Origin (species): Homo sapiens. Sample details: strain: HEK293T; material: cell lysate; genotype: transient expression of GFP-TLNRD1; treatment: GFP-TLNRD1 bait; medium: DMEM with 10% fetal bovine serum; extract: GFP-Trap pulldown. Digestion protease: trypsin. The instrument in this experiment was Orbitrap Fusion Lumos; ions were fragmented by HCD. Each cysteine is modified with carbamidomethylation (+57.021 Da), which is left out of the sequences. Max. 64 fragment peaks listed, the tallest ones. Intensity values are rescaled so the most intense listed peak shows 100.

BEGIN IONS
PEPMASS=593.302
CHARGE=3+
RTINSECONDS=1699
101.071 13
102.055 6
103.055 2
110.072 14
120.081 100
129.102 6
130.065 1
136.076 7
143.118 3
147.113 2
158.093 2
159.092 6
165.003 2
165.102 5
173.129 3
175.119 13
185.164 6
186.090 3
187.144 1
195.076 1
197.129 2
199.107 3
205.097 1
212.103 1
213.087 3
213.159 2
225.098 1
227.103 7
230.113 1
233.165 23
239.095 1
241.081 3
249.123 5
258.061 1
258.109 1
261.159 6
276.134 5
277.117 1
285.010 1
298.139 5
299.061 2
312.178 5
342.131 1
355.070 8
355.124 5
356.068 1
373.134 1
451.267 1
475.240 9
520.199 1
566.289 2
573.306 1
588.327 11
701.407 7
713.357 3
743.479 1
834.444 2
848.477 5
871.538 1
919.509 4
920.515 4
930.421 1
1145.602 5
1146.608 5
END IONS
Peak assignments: 175.119 = y1, 312.178 = y2, 475.240 = y3, 588.327 = y4, 701.407 = y5, 848.477 = y6, 919.509 = y7, 1145.602 = y9, 573.306 = y9++, 261.159 = b2, 930.421 = b8, 158.093 = y1-NH3, 233.165 = a2, 199.107 = internal-PE-CO, 213.087 = internal-DP, 227.103 = internal-PE, 230.113 = internal-QE-CO, 258.109 = internal-QE, 276.134 = internal-FQ, 298.139 = internal-PEA, 342.131 = internal-EDP, 355.124 = internal-QED-H2O, 373.134 = internal-QED, 101.071 = imm Q, 102.055 = imm E, 110.072 = imm H, 120.081 = imm F, 136.076 = imm Y, 920.515 = y7 isotope, 1146.608 = y9 isotope
Sequence: LFQEDPEAFLLYHR [0.99]
Calculated mass: 1776.8835 Da
From protein: Ribosomal RNA-processing protein 8 (RRP8, O43159)
Precursor neutral mass: 1776.884 Da
Order not fixed by the main ion series: L1-F2, Q3-D5, P6-E7